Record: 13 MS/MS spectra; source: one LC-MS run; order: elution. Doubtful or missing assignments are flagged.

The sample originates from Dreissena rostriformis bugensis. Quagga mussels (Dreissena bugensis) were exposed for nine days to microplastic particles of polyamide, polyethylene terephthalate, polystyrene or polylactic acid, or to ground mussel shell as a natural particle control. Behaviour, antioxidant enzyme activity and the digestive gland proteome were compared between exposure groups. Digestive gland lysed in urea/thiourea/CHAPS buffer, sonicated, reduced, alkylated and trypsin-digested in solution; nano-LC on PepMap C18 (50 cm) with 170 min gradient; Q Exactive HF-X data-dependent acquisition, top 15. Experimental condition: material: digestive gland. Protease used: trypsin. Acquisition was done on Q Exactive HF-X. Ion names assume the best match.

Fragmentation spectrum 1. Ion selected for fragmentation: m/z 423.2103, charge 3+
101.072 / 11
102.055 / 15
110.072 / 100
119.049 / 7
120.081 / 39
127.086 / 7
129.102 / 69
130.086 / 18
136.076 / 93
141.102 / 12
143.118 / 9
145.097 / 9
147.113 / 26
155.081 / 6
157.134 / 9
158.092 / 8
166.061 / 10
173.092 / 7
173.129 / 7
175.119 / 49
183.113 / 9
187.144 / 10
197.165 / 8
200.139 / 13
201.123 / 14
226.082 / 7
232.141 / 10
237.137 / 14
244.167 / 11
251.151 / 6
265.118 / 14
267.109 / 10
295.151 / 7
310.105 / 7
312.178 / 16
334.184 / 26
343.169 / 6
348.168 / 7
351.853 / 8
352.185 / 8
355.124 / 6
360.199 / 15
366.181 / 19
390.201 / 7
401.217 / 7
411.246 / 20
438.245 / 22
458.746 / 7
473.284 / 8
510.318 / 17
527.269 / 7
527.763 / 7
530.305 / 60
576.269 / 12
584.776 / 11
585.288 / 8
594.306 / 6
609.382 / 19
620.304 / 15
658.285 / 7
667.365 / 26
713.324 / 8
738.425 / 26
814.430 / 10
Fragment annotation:
m/z 101.072: Imm-Q
m/z 102.055: Imm-E
m/z 110.072: Imm-H
m/z 120.081: Imm-F
m/z 158.092: y1-NH3
m/z 175.119: y1
m/z 232.141: y2
m/z 334.184: y6^2
m/z 343.169: y3-NH3
m/z 355.124: int. NQ(-nh3)E
m/z 360.199: y3
m/z 473.284: y4
m/z 527.763: y9^2
m/z 530.305: y5
m/z 576.269: y10-NH3^2
m/z 584.776: y10^2
m/z 667.365: y6
m/z 814.430: y7
Match: VNQ(-nh3)EFHGIQGR
Confidence in the match: 0.45
Other contenders: VN(-nh3)QEFHGIQGR (0.30)
Observed mass: 1266.609 Da

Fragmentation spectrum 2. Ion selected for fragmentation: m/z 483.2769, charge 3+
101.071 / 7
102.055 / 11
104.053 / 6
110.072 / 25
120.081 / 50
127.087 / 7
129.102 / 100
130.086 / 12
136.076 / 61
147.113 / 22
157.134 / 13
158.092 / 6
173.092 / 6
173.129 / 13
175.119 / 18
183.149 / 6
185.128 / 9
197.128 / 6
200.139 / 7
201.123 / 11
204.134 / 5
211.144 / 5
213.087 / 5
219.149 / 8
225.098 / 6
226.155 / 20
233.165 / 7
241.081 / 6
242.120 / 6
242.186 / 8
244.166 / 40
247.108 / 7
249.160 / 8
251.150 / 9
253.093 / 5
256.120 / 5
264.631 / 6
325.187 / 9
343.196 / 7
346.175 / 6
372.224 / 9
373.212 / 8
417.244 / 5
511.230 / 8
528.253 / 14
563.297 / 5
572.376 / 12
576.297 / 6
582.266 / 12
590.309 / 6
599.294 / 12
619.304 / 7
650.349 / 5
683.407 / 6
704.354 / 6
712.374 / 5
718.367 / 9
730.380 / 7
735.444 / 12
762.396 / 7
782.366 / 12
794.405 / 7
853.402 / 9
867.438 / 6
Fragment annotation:
m/z 110.072: Imm-H
m/z 120.081: Imm-F
m/z 129.102: y1-H2O
m/z 130.086: y1-NH3
m/z 136.076: Imm-Y
m/z 147.113: y1
m/z 226.155: y2-H2O
m/z 244.166: y2
m/z 256.120: b4-NH3^2
m/z 264.631: b4^2
m/z 511.230: b4-NH3
m/z 528.253: b4
m/z 572.376: y5
m/z 582.266: b5-NH3
m/z 599.294: b5
m/z 712.374: b6
m/z 735.444: y6
Match: KFDHALYSLKPK via the M+1 peak
Confidence in the match: 0.99
Elemental formula: C69H107N17O17; Observed mass: 1446.809 Da (M+1 peak)

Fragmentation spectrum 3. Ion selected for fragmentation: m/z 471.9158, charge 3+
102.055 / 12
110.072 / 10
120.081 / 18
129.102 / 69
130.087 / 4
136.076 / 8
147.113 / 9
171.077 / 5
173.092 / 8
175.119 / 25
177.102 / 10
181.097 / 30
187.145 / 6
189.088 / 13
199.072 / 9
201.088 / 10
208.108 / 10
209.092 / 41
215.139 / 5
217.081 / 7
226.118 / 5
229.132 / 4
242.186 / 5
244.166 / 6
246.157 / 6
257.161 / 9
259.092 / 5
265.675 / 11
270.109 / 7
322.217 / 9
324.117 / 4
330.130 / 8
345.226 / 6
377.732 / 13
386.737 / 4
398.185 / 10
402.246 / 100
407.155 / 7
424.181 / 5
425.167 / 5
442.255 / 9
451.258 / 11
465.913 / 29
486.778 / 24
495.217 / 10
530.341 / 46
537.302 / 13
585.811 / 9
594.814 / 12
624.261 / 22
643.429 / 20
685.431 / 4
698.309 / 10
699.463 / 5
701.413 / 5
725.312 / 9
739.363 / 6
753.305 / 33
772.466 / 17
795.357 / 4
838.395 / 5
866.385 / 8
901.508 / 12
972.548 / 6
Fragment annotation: none
Match: no reliable match
Observed mass: 1412.726 Da

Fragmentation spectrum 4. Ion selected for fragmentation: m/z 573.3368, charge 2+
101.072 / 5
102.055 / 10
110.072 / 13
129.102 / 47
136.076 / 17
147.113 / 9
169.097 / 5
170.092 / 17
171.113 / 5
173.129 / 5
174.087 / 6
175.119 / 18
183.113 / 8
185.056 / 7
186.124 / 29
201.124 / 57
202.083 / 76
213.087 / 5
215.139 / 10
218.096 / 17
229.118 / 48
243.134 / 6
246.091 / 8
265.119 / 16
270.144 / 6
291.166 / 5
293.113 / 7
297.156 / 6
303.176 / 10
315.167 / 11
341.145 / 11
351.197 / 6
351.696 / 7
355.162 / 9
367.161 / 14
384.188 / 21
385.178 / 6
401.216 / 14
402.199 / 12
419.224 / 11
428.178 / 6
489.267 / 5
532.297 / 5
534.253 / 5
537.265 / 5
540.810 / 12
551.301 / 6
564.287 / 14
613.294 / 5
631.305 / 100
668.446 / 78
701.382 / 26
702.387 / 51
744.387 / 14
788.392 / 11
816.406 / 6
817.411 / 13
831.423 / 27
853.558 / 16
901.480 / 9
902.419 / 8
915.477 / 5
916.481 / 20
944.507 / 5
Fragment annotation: none
Match: unknown
Observed mass: 1144.659 Da

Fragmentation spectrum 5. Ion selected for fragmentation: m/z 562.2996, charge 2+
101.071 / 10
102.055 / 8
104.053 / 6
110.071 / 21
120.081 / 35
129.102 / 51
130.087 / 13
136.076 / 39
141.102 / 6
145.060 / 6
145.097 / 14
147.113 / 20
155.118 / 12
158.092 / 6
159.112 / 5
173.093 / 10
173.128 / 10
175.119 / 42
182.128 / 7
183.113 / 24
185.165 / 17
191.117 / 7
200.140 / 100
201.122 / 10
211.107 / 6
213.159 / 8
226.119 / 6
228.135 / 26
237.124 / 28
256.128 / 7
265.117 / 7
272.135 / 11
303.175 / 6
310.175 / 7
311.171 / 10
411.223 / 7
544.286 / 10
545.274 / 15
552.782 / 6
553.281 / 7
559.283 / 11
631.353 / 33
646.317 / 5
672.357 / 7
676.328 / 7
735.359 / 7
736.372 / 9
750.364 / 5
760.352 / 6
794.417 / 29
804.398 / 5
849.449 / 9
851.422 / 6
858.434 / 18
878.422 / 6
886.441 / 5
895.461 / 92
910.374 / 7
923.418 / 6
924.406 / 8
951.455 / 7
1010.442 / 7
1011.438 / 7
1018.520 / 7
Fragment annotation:
m/z 101.071: Imm-Q
m/z 136.076: Imm-Y
m/z 158.092: y1-NH3
m/z 175.119: y1
m/z 200.140: a2
m/z 211.107: b2-NH3
m/z 228.135: b2
m/z 237.124: int. TY-CO
m/z 265.117: int. TY
m/z 311.171: b3-H2O
m/z 553.281: parent-NH3^2
m/z 631.353: y6
m/z 794.417: y7
m/z 895.461: y8
Match: NITYGQTGIR via the M+1 peak
Confidence in the match: 0.80
Observed mass: 1122.585 Da (M+1 peak)

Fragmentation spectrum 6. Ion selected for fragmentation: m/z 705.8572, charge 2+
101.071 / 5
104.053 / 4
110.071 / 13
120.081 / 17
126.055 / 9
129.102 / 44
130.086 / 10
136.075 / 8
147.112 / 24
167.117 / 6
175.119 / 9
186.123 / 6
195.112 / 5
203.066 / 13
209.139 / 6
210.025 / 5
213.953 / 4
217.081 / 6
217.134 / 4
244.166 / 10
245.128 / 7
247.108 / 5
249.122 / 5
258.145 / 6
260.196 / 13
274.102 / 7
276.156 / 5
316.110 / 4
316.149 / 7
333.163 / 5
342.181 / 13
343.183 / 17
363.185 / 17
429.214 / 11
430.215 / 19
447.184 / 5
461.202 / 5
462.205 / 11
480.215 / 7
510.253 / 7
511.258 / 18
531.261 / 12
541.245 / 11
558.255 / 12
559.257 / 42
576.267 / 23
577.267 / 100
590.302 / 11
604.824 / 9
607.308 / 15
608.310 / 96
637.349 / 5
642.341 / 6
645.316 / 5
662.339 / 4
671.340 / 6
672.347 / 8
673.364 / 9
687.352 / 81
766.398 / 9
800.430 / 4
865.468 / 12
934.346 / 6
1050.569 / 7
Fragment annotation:
m/z 120.081: Imm-F
m/z 129.102: y1-H2O
m/z 130.086: y1-NH3
m/z 147.112: y1
m/z 203.066: b2
m/z 260.196: y2
m/z 274.102: b3
m/z 576.267: b11^2
m/z 604.824: y11^2
m/z 637.349: y5
m/z 645.316: b7
m/z 662.339: y12^2
m/z 766.398: y6
m/z 865.468: y7
m/z 1050.569: y9
Match: SDASGKVEFTELK
Confidence in the match: 0.99
Elemental formula: C61H99N15O23; Observed mass: 1409.700 Da

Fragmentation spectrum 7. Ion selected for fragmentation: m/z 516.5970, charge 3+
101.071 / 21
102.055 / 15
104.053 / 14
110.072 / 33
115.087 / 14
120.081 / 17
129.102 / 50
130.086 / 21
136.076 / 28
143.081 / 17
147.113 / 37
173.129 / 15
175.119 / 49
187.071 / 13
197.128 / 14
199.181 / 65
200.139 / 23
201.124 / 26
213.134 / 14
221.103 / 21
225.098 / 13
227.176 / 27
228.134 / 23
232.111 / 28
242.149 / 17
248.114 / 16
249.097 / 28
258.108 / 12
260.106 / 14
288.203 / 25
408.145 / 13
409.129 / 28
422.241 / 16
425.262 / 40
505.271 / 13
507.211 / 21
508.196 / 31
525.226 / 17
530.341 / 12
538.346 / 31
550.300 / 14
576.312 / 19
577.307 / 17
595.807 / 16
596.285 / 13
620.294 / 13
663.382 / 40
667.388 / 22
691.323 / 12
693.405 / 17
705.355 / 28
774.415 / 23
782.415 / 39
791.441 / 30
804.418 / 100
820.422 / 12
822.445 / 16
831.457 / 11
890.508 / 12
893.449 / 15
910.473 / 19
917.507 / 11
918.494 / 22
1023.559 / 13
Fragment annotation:
m/z 101.071: a1
m/z 102.055: Imm-E
m/z 104.053: Imm-M
m/z 129.102: y1-H2O
m/z 130.086: y1-NH3
m/z 147.113: y1
m/z 258.108: b2
m/z 525.226: b5-H2O
m/z 577.307: y5
m/z 595.807: y11^2
m/z 820.422: y7
Match: QEVGEALDKAEMVK via the M+1 peak
Confidence in the match: 0.75
Observed mass: 1546.769 Da (M+1 peak)

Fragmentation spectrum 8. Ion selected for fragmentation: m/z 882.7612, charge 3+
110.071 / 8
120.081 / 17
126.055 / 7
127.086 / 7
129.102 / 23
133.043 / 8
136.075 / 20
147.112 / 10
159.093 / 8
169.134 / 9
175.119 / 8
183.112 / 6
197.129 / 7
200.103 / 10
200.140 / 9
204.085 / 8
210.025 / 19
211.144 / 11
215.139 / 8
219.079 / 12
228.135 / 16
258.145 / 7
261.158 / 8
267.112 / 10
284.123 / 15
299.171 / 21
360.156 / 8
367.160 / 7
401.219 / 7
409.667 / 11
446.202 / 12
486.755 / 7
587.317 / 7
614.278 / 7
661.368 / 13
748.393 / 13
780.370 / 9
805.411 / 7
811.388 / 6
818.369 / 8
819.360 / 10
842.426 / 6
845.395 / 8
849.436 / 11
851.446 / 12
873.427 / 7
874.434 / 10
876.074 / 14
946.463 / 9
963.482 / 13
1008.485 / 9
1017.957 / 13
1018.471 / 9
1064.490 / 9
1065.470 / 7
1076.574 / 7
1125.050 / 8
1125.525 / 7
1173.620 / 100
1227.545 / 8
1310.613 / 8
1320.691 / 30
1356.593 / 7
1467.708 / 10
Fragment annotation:
m/z 129.102: y1-H2O
m/z 133.043: Imm-C(cam)
m/z 136.075: Imm-Y
m/z 147.112: y1
m/z 211.144: b2
m/z 258.145: y2-NH3
m/z 614.278: y10^2
m/z 1017.957: y17^2
m/z 1064.490: y9
m/z 1227.545: y10
m/z 1356.593: y11
Match: LPGETISVEYSLEYGKDSC(cam)EIQK via the M+1 peak
Confidence in the match: 0.90
Elemental formula: C115H181N27O42S; Observed mass: 2645.262 Da (M+1 peak)

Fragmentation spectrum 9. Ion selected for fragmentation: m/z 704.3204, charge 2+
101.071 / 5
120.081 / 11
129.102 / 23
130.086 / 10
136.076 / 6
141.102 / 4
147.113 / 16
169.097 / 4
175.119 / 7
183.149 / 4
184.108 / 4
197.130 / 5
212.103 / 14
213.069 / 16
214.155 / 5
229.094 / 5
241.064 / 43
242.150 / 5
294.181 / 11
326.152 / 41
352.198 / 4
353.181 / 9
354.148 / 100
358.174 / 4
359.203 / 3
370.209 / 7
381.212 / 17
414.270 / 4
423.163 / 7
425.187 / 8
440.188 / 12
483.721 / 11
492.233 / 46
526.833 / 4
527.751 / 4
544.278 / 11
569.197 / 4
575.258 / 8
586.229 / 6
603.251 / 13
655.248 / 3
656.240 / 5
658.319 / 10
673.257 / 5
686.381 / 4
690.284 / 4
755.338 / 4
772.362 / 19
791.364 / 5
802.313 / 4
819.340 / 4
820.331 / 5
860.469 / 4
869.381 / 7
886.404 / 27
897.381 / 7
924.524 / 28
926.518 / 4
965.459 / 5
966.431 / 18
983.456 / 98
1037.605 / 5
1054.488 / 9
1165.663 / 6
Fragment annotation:
m/z 120.081: Imm-F
m/z 129.102: y1-H2O
m/z 130.086: y1-NH3
m/z 136.076: Imm-Y
m/z 141.102: int. AP-CO
m/z 147.113: y1
m/z 169.097: int. AP
m/z 184.108: int. PN-CO
m/z 212.103: int. PN
m/z 213.069: a2
m/z 229.094: int. NN
m/z 241.064: b2
m/z 294.181: y2
m/z 326.152: a3
m/z 354.148: b3
m/z 381.212: y3
m/z 425.187: b4
m/z 440.188: int. PNNN
m/z 483.721: y8-NH3^2
m/z 492.233: y8^2
m/z 527.751: y9^2
m/z 544.278: y4
m/z 603.251: int. PNNNY
m/z 658.319: y5
m/z 690.284: int. PNNNYS
m/z 755.338: y6-NH3
m/z 772.362: y6
m/z 869.381: y7-NH3
m/z 886.404: y7
m/z 966.431: y8-NH3
m/z 983.456: y8
m/z 1054.488: y9
Match: C(pyrocam)PIAPNNNYSFK
Confidence in the match: 0.75
Observed mass: 1406.626 Da

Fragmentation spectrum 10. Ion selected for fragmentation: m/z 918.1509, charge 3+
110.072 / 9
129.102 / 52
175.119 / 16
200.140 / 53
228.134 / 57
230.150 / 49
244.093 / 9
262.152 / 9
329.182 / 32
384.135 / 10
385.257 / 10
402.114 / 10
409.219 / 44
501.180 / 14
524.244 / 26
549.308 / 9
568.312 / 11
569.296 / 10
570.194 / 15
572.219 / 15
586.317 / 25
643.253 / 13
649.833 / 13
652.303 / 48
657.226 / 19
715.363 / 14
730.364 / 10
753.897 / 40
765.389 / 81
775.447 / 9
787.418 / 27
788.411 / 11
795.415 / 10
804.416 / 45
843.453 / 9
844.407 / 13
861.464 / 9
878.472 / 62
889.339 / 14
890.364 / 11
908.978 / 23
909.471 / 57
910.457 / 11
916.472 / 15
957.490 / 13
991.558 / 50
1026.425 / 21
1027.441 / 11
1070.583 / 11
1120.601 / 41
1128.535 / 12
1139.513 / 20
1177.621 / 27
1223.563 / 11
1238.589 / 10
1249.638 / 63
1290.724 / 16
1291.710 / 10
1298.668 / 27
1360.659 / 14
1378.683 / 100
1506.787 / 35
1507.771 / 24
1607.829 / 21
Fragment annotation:
m/z 175.119: y1
m/z 409.219: y8^2
m/z 649.833: y13^2
m/z 861.464: b16^2
m/z 916.472: y9
m/z 1298.668: y13
Match: NGELENVKELLSKPGIN(deam)VNAELTGGR
Confidence in the match: 0.40
Observed mass: 2751.431 Da

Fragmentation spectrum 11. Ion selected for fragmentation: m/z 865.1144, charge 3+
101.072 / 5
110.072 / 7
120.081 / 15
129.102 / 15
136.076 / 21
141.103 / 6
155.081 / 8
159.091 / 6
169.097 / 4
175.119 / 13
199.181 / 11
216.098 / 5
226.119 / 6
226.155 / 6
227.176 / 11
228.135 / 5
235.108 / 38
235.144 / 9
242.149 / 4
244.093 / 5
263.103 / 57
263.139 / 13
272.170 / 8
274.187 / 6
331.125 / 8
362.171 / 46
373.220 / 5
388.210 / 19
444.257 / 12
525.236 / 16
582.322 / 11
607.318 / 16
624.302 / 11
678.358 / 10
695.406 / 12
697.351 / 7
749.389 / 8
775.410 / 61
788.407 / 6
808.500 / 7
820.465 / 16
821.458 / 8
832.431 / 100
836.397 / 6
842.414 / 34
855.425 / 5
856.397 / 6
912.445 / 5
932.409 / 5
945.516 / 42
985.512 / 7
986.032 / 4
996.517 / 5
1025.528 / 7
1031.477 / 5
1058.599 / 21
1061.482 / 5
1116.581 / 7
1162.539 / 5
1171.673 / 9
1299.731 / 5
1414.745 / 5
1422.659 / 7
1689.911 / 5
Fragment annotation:
m/z 101.072: Imm-Q
m/z 120.081: Imm-F
m/z 129.102: y1-H2O
m/z 136.076: Imm-Y
m/z 141.103: int. PA-CO
m/z 155.081: int. GP
m/z 169.097: int. PA
m/z 199.181: int. LL-CO
m/z 216.098: int. SQ
m/z 226.119: int. GPA
m/z 226.155: y2-H2O
m/z 227.176: int. LL
m/z 235.108: a2
m/z 235.144: int. VY-CO
m/z 242.149: int. QL
m/z 244.093: int. QD
m/z 263.103: b2
m/z 263.139: int. VY
m/z 331.125: int. SQD
m/z 362.171: b3
m/z 388.210: y7^2
m/z 525.236: b4
m/z 607.318: y5
m/z 624.302: b5
m/z 678.358: y6
m/z 775.410: y7
m/z 820.465: y15^2
m/z 832.431: y8
m/z 945.516: y9
m/z 985.512: y18^2
m/z 1058.599: y10
m/z 1116.581: y20^2
m/z 1162.539: b10-NH3
m/z 1171.673: y11
m/z 1299.731: y12
m/z 1414.745: y13
m/z 1422.659: b12
Match: DFVYVSQDPKDQLLLGPAYAT(fo)PK
Confidence in the match: 0.85
Elemental formula: C120H181N27O37; Observed mass: 2592.321 Da

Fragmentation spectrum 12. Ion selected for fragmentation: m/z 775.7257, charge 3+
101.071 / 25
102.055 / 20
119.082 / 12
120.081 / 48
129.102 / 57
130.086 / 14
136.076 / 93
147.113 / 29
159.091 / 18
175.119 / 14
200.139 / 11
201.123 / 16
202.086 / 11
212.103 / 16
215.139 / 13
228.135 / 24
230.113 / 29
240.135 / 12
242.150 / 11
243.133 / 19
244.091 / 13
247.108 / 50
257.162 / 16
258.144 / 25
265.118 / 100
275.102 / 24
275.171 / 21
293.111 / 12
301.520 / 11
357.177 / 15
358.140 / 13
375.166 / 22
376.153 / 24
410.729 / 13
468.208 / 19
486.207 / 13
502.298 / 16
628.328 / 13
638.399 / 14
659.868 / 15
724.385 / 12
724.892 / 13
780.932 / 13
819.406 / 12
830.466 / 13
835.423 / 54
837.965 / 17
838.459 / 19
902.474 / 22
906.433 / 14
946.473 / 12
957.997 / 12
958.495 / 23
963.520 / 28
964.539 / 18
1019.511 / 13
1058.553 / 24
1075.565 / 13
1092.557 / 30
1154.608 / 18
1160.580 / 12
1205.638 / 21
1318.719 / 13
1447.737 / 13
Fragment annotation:
m/z 101.071: Imm-Q
m/z 102.055: a1
m/z 120.081: Imm-F
m/z 129.102: y1-H2O
m/z 130.086: y1-NH3
m/z 136.076: Imm-Y
m/z 147.113: y1
m/z 200.139: int. NL-CO
m/z 212.103: int. TQ-H2O
m/z 215.139: int. VE(me)-CO
m/z 228.135: int. NL
m/z 230.113: int. TQ
m/z 242.150: int. LQ
m/z 243.133: int. VE(me)
m/z 244.091: int. EN
m/z 257.162: y2-H2O
m/z 258.144: y2-NH3
m/z 265.118: a2
m/z 275.102: b2-H2O
m/z 275.171: y2
m/z 293.111: b2
m/z 357.177: int. NVE(me)
m/z 376.153: b3-H2O
m/z 502.298: y4
m/z 659.868: y11^2
m/z 780.932: y13^2
m/z 835.423: y7
m/z 837.965: y14^2
m/z 902.474: y15^2
m/z 957.997: y16-NH3^2
m/z 958.495: y16-NH3^2 iso1
m/z 963.520: y8
m/z 1092.557: y9
m/z 1205.638: y10
m/z 1318.719: y11
Match: EYTQENVE(me)LLEKGFENLQK
Confidence in the match: 0.70
Other contenders: EYTQE(me)NVELLEKGFENLQK (0.15)
Observed mass: 2324.155 Da

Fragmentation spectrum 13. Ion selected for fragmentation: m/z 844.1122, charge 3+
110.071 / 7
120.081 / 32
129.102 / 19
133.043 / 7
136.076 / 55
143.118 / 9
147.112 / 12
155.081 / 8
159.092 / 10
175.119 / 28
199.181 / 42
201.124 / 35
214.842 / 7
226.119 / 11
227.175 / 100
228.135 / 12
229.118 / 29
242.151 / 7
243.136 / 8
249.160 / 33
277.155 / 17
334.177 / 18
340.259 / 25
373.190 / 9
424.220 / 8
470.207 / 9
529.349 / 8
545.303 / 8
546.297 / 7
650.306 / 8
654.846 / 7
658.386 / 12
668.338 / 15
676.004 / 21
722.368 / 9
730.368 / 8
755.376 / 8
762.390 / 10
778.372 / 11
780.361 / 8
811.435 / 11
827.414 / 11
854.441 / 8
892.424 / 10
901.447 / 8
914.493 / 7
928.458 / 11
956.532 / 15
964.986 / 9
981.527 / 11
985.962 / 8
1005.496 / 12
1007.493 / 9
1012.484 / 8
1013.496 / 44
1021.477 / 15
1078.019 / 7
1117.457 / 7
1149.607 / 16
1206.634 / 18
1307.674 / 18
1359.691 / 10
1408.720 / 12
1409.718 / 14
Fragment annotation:
m/z 110.071: Imm-H
m/z 120.081: Imm-F
m/z 136.076: Imm-Y
m/z 155.081: int. PG
m/z 159.092: Imm-W
m/z 175.119: y1
m/z 199.181: a2
m/z 226.119: int. PGA
m/z 227.175: b2
m/z 242.151: int. LQ
m/z 243.136: int. EL
m/z 249.160: int. IY-CO
m/z 277.155: int. IY
m/z 340.259: b3
m/z 529.349: y4
m/z 658.386: y5
m/z 827.414: y14^2
m/z 892.424: y15-NH3^2
m/z 964.986: y17^2
m/z 981.527: y7
m/z 1013.496: y18^2
m/z 1149.607: y9
m/z 1206.634: y10
m/z 1307.674: y11
m/z 1408.720: y12
m/z 1409.718: y12 iso1
Match: LLIYPGAFNMTTGPAHWELLQR via the M+2 peak
Confidence in the match: 0.99
Elemental formula: C118H178N30O30S; Observed mass: 2529.315 Da (M+2 peak)